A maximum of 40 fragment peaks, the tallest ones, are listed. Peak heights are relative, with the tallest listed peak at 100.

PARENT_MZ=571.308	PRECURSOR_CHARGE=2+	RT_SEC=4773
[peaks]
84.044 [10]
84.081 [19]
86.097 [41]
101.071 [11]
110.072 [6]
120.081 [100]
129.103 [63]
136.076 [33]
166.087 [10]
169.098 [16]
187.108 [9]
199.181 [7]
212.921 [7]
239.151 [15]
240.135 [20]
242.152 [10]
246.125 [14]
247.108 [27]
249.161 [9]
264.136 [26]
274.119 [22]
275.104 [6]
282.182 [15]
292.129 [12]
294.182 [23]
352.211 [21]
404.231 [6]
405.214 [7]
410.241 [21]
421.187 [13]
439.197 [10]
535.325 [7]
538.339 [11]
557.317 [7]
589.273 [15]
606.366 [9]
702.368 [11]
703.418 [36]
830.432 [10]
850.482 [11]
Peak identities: y1 = 166.087, y2 = 294.182, y4 = 535.325, y5 = 606.366, y6 = 703.418, y6 2+ = 352.211, y7 = 850.482, b2 = 292.129, b3 = 439.197, y3-H2O = 404.231, y3-NH3 = 405.214, b2-H2O = 274.119, b2-NH3 = 275.104, b3-H2O = 421.187, b5-H2O = 589.273, b6-H2O = 702.368, b7-H2O = 830.432, a1 = 101.071, a2 = 264.136, int(PA) = 169.098, int(LQ) = 242.152, int(PAL) = 282.182, int(PALQ) = 410.241, int(PALQK) = 538.339, immonium Q-NH3 = 84.044, immonium K-NH3 = 84.081, immonium L/I = 86.097, immonium F = 120.081, immonium Y = 136.076
Leading candidate: QYFPALQKF - almost certain
Molecular formula: C57H80N12O13
Bond coverage: 6 of 8
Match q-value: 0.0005
Protein's organism: Homo sapiens
Residues whose order the peaks leave open: Q1-Y2, L6-Q7

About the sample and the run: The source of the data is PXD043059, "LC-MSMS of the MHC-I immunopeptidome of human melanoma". Biological source: Homo sapiens. Recorded for this sample: extract: MHC class I immunoprecipitated peptides. Prep note: protease digestion skipped. These spectra were measured on orbitrap.